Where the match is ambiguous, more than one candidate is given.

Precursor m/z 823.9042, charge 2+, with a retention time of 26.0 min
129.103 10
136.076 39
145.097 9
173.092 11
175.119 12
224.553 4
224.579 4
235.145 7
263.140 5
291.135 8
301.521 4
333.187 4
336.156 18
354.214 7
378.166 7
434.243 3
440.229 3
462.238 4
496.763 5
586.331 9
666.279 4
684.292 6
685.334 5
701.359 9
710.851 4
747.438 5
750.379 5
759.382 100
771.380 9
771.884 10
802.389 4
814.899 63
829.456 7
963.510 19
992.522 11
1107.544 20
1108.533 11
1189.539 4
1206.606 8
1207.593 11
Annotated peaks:
175.119	y1+ +R
333.187	y3+ +GT
434.243	y4+ +T
747.438	y7+ +TVL
963.510	y9+ +SE
1207.593	y11+ +ED
710.851	y13++ +GR
759.382	y14++ +P
440.229	b4+
684.292	b6+ +ED
750.379	y14-H2O++
666.279	b6-H2O+
814.899	precursor-H2O++
Top candidate: EPGREDSETVLTGTR
ID confidence: very strong
Chemical formula: C66H111N21O28 | Monoisotopic mass: 1645.7907 Da | Explained intensity: 49% | Backbone bonds with an ion: 8 of 14 | Protein: Dihydroorotase (pyrC, A0ABY6I269) | Protein's organism: Streptomyces peucetius | Residues the ladder does not order: G3-R4, E5-D6, S7-E8, T9-L11, G13-T14

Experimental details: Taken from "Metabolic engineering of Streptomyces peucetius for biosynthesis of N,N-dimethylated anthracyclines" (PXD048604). The origin of the sample is Streptomyces peucetius subsp. caesius. The proteins were cleaved with trypsin. MS2 spectra: HCD, acquired on Q Exactive HF.